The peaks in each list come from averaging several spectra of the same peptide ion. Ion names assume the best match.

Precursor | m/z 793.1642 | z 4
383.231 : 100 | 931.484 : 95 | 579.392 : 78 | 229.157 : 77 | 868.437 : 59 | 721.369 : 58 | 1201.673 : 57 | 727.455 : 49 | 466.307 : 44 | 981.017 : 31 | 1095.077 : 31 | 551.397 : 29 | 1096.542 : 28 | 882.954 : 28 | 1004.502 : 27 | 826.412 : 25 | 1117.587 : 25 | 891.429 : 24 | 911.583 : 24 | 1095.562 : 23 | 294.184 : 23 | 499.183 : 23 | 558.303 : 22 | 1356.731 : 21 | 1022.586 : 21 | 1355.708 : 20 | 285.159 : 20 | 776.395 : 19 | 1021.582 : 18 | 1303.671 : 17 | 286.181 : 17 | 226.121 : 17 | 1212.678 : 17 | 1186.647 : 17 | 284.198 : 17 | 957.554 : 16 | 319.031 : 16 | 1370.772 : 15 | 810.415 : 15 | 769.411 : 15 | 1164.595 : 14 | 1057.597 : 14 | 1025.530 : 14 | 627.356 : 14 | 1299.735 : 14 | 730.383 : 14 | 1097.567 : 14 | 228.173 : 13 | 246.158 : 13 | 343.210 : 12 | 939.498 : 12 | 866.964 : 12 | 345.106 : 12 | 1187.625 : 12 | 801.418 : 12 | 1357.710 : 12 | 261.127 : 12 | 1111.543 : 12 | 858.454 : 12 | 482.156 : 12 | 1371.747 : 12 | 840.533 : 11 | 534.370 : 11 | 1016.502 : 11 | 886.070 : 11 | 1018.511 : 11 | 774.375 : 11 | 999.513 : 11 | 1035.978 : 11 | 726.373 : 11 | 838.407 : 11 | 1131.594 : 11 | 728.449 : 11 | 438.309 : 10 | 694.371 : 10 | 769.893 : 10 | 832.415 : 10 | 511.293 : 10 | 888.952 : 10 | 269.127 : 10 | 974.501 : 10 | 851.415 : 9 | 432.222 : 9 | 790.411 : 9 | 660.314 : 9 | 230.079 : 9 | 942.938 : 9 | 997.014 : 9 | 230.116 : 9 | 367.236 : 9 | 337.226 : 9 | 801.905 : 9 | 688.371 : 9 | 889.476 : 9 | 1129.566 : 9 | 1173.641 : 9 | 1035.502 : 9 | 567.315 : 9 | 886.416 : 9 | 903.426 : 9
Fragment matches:
246.158,y2
343.210,y3
558.303,y5
660.314,b6
721.369,y6
730.383,b21^3
801.418,b16-H2O^2
801.905,b16-NH3^2
810.415,b16^2
851.415,y7-NH3
858.454,b17-NH3^2
866.964,b17^2
868.437,y7
931.484,b18^2
981.017,b19^2
1095.077,b21^2
1095.562,b21^2+i
1096.542,y9
1164.595,b11
What it could be:
1. DMNVTVKPAAHPVGTTLEVLDLFYNTPAR (prob. 80%)
2. NMDVTVKPAAHPVGTTLEVLDLFYNTPAR (prob. 10%)

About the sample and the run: Sample: Escherichia coli. MS2 fragmentation method: HCD.